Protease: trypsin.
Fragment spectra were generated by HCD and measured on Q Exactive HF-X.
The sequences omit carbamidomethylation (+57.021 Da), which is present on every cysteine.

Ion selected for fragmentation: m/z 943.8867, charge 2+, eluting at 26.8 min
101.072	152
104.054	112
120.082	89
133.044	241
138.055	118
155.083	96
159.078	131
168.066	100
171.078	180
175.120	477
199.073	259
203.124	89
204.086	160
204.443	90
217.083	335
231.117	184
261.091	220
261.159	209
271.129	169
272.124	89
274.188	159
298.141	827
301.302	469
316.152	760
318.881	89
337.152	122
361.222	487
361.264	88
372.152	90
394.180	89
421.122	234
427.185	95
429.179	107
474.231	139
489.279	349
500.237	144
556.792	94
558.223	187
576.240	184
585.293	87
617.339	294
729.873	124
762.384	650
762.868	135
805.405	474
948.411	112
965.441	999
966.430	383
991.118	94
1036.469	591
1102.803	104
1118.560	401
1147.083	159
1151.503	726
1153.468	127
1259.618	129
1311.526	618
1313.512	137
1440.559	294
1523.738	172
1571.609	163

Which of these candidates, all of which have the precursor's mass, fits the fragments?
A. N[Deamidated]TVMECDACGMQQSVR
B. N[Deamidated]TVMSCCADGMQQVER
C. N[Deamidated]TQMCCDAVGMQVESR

A
How many b and y ions does each candidate match? 15 for A, 5 for B and 2 for C.

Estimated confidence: high
Annotation:
y8	965.441
b3-H2O	298.141
b3	316.152
y10	1151.503
y11	1311.526
y9	1036.469
y3	361.222
y1	175.120
y7	805.405
y4	489.279
b2	217.083
y5	617.339
y12	1440.559
b2-H2O	199.073
imm. C(cam)	133.044
int. MEC	421.122
int. ME	261.091
b5-H2O	558.223
b5	576.240
int. VM	231.117
y13	1571.609
y2	274.188
imm. Q	101.072
y8-NH3	948.411
imm. M	104.054
b4-H2O	429.179
int. VM-CO	203.124